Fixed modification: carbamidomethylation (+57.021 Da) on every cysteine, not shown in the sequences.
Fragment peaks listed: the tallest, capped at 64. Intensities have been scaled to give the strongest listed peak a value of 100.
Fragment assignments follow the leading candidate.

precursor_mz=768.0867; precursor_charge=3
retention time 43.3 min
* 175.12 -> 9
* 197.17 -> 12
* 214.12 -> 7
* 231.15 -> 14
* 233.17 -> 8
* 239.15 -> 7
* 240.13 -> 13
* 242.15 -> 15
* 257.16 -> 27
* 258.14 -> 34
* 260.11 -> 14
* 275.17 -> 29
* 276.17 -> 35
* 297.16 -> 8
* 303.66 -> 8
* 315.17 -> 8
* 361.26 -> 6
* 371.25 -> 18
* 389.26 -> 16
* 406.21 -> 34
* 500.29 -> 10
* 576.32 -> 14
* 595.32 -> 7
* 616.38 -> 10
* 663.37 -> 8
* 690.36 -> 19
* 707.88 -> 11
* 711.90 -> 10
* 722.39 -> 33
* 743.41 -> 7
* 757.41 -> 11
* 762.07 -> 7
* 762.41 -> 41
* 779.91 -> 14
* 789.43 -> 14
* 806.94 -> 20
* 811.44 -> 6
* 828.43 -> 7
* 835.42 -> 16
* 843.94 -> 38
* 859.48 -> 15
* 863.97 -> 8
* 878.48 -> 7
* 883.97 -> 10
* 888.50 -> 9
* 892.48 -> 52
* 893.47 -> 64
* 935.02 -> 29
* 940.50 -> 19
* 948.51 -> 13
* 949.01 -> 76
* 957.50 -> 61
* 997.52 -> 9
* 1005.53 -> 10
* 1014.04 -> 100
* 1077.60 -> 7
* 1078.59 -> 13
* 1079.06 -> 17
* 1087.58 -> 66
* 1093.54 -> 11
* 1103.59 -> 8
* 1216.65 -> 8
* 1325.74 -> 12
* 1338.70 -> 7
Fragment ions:
mz,ion
275.17,y2
406.21,y3
576.32,y5
690.36,y6
789.43,y7
888.50,y8
1216.65,y11
722.39,y13²⁺
779.91,y14²⁺
843.94,y15²⁺
893.47,y16²⁺
957.50,y17²⁺
1014.04,y18²⁺
1087.58,y19²⁺
276.17,b2
616.38,b5
859.48,b7
707.88,b12²⁺
757.41,b13²⁺
806.94,b14²⁺
863.97,b15²⁺
892.48,b16²⁺
257.16,y2-H2O
258.14,y2-NH3
835.42,y15-NH3²⁺
1079.06,y19-NH3²⁺
371.25,b3-H2O
500.29,b4-NH3
883.97,b16-NH3²⁺
940.50,b17-NH3²⁺
1005.53,b18-H2O²⁺
361.26,a3
762.07,p-H2O³⁺
762.41,p-NH3³⁺
214.12,internal VN
242.15,internal IQ
260.11,internal MQ
Proposed sequence: KFIQVQDQVGRDVVNGLMQK
Certainty: secure
Modifications: none
Elemental formula: C100H168N30O30S
Explained intensity: 73%
Bonds covered: 15 of 19
Observed mass: 2301.238 Da

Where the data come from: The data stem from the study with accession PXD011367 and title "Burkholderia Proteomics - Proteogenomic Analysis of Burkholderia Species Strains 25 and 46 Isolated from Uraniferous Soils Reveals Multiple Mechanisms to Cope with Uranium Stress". The sample originates from Burkholderia sp. H5.7(2011). Digestion protease: trypsin. Data were collected on Q Exactive.